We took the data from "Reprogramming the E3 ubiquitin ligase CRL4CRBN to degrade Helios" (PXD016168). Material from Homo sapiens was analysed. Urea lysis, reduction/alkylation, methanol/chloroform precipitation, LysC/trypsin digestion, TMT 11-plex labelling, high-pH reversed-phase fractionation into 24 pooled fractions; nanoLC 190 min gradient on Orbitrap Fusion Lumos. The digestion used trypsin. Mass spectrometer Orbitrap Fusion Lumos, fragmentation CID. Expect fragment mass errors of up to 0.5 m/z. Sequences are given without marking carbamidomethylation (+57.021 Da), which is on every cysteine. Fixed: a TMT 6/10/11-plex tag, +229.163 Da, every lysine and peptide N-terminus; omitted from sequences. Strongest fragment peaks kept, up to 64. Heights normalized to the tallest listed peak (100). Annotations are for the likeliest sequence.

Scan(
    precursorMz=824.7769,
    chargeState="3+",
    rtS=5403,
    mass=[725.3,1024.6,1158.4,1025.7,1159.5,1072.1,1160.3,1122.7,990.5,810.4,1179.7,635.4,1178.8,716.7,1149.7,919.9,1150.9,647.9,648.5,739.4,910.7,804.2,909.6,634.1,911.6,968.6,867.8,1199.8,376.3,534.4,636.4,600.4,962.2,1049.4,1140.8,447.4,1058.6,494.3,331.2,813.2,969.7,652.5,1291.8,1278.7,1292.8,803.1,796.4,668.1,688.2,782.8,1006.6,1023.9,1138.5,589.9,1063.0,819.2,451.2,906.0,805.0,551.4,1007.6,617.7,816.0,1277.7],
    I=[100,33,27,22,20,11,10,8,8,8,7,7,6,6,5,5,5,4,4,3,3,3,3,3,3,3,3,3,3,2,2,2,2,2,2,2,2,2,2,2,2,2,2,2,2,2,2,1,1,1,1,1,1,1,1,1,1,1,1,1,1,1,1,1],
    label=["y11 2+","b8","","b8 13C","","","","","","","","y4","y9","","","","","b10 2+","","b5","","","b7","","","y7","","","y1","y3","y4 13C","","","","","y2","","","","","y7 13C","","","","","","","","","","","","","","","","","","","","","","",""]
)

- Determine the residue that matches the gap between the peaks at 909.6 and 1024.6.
  It works out to 115.0, which fits aspartate (D) (residue mass 115.0).

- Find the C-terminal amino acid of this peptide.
  K (lysine).

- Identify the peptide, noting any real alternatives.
  TYGTSGLDNRPLFGETSAK, 99%